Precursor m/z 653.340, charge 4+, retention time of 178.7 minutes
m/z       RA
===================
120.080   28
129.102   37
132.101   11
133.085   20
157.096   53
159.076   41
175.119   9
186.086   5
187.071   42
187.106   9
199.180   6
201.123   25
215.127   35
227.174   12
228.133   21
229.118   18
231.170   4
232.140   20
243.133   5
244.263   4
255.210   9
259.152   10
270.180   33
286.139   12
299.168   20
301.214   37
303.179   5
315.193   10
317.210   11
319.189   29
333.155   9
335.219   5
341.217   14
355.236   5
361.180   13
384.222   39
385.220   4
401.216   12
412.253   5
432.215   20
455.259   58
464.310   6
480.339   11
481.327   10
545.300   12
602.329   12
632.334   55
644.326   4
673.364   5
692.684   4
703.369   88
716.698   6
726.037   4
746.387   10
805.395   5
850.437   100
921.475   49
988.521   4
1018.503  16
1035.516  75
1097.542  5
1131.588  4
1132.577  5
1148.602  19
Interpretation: [+42.0106]-TSDVVRQYMARLINAFASLAEGR (firm, 99%)
PTMs: acetylation on the N-terminus
Bond coverage: 11 of 22
Source protein: LisH domain-containing protein ARMC9 (ARMC9, Q7Z3E5)
Protein positions: 383-405
Precursor neutral mass: 2609.331 Da
Order not shown by the fragments: T1-L12
Fragment matches:
175.119: y_1
232.140: y_2
361.180: y_3
432.215: y_4
545.300: y_5
632.334: y_6
703.369: y_7
850.437: y_8
921.475: y_9
1035.516: y_10
1148.602: y_11
299.168: internal-INA
333.155: internal-NAF
341.217: internal-LIN
412.253: internal-LINA
120.080: imm. F

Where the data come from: organism=Homo sapiens. Conditions of this sample: run type: fraction series; strain: HEK293; material: cells; dose: 1 mg peptide; fraction: 01. Note that fragmentation was by HCD.